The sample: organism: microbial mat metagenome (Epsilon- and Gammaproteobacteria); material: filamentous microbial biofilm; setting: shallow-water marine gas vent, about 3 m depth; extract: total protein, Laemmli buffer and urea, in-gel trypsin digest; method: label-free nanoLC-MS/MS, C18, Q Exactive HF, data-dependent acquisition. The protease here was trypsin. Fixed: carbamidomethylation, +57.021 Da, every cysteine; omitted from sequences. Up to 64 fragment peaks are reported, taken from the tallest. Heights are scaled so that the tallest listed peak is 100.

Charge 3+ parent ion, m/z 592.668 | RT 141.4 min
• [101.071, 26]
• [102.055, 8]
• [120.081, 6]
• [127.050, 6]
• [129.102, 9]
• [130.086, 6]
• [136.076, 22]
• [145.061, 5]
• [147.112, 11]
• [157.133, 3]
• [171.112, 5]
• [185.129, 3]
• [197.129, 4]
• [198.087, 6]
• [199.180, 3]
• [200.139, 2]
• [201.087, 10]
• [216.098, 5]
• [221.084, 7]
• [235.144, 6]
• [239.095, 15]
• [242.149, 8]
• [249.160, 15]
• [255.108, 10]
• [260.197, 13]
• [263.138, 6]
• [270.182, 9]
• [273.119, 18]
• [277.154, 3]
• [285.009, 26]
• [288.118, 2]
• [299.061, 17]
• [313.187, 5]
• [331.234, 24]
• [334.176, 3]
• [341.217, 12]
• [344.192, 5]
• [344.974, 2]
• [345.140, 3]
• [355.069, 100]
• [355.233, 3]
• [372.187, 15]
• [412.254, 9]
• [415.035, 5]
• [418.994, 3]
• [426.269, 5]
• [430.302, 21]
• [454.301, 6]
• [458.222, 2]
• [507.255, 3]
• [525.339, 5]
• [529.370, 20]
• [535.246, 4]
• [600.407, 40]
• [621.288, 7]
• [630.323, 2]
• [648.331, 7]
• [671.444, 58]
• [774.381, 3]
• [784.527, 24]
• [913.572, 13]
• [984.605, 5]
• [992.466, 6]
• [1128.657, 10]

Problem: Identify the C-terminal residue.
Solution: K, lysine.

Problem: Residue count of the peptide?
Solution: 18 residues in total.

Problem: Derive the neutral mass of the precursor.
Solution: Evaluating 3 × (m/z − 1.00728) gives 1774.982 Da.

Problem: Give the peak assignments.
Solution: y1 +K at 147.112; y2 +L at 260.197; y3 +A at 331.234; y4 +V at 430.302; y5 +V at 529.370; y6 +A at 600.407; y7 +A at 671.444; y8 +L at 784.527; y9 +E at 913.572; y10 +A at 984.605; y12 +GS at 1128.657; b2 +GS at 145.061; b3 +Q at 273.119; b4 +V at 372.187; b5 +Y at 535.246; b6 +L at 648.331; b10 at 992.466; y1-H2O at 129.102; y1-NH3 at 130.086; b2-H2O at 127.050; b3-H2O at 255.108; b6-H2O at 630.323; b8-H2O at 774.381; a4 at 344.192; a5 at 507.255; int. LA-CO at 157.133; int. LG at 171.112; int. LA at 185.129; int. SQ-H2O at 198.087; int. AE at 201.087; int. SQ at 216.098; int. VY-CO at 235.144; int. AAV at 242.149; int. YL-CO at 249.160; int. VY at 263.138; int. AVV at 270.182; int. YL at 277.154; int. SAE at 288.118; int. YLG at 334.176; int. AAVV at 341.217; int. GSAE at 345.140; int. LAAV at 355.233; immonium Q at 101.071; immonium E at 102.055; immonium Y at 136.076

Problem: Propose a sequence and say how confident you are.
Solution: GSQVYLGSAELAAVVALK - confident, 99%